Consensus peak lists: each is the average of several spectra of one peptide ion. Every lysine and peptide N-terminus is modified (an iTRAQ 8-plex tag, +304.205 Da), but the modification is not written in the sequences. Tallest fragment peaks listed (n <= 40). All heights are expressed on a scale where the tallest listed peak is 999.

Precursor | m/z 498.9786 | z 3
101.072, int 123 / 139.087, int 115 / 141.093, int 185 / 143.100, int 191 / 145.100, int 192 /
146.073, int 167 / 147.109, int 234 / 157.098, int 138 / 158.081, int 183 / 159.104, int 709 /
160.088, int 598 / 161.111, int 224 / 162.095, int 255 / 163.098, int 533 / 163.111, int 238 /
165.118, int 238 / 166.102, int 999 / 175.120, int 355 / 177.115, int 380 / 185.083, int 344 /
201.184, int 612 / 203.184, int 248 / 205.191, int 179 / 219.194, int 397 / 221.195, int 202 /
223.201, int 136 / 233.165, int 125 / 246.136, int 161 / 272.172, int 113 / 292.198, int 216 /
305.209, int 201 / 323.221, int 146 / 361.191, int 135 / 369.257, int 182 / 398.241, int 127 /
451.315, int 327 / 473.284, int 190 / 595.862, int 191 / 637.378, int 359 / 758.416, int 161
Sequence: KAVDNALR
Assignment confidence: probable
Intensity explained: 12%; Protein: Oligopeptidase A (prlC, P27298); Protein's organism: Escherichia coli
Explained peaks: y1 (175.12) | whole tag (305.21) | b1^2 (369.26) | y4 (473.28) | b6-NH3^2 (595.86) | y7 (758.42)

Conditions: The sample originates from Escherichia coli. MS/MS fragmentation: HCD.